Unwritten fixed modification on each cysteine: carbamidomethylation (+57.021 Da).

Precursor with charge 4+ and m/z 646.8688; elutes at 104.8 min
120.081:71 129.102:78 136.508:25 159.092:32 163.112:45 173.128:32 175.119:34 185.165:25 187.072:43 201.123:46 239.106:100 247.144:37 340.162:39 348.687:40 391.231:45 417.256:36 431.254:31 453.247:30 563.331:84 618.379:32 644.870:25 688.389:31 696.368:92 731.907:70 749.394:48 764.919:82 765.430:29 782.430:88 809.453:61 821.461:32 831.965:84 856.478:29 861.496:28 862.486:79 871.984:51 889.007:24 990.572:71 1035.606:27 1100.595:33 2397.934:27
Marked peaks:
120.081	F immonium
175.119	y1
187.072	internal AD
201.123	a2
340.162	internal PQN
348.687	b6^2+
453.247	internal PQNI
563.331	y5
644.870	y12^2+
688.389	y13^2+
696.368	b6
731.907	y14^2+
749.394	y7
782.430	y15^2+
809.453	b7
831.965	y16^2+
862.486	y8
990.572	y9
Candidates, best first:
- DLKPQNILVTSSGQIKLADFGLAR - 0.99
Modified residues: none | Formula: C115H194N32O35 | Explained intensity: 54% | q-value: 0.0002 | Source protein: Cyclin-dependent kinase 6 (CDK6, Q00534) | Taxon: Homo sapiens

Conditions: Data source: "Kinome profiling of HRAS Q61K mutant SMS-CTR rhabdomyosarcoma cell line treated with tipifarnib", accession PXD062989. The sample was prepared from Homo sapiens. Sample details: strain: SMS-CTR; material: rhabdomyosarcoma cell line; genotype: HRAS Q61K mutant; extract: multiplexed kinase inhibitor bead enrichment. The protein sample was treated with trypsin for digestion. Fragment spectra were generated by HCD and measured on Q Exactive HF.